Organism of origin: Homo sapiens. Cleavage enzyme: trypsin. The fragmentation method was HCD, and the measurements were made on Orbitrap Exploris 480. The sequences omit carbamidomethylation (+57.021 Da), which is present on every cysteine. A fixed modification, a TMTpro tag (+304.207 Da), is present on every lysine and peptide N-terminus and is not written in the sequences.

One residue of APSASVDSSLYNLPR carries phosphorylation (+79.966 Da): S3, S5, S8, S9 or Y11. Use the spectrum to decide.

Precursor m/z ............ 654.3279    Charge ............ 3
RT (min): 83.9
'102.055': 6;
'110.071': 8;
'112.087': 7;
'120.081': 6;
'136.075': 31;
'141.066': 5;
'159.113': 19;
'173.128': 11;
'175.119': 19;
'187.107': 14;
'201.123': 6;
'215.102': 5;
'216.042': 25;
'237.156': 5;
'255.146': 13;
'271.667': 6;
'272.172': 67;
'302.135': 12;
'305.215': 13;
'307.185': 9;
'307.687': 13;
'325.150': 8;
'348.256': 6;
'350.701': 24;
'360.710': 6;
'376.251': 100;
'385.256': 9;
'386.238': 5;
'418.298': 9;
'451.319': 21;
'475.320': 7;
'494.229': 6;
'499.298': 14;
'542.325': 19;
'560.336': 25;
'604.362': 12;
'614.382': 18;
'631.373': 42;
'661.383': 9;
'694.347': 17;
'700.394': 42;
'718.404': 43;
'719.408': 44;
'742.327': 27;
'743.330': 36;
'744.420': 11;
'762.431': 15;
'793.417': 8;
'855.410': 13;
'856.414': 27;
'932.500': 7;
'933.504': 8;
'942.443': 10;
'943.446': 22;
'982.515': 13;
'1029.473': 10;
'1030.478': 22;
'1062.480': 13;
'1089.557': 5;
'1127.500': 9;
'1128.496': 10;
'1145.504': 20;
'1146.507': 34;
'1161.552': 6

There is a fit between y5 at 742.327 and y6 at 855.410 and Y11, and none between y5 at 742.327 and y6 at 855.410 and S9. y5 at 742.327, y6 at 855.410 and y7 at 942.443 will fit Y11 but will not fit S8. The assignment to Y11 agrees with b5 at 718.404, y5 at 742.327 and y6 at 855.410, while the assignment to S5 does not. The site is Y11, that is, APSASVDSSLY[Phospho]NLPR.

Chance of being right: 0.99
Peak identities: y1 at 175.119, y2 at 272.172, y3 at 385.256, y4 at 499.298, y5 at 742.327, y6 at 855.410, y7 at 942.443, y8 at 1029.473, b1 at 376.251, b3 at 560.336, b4 at 631.373, b5 at 718.404, b7 at 932.500, y2-NH3 at 255.146, b3-H2O at 542.325, b5-H2O at 700.394, a1 at 348.256, int SV-CO at 159.113, int SL-CO at 173.128, int SV at 187.107, int SL at 201.123, int VD at 215.102, int SVD at 302.135, immonium R-NH3 at 112.087, immonium Y at 136.075, immonium Y(ph) at 216.042, cleaved tag at 305.215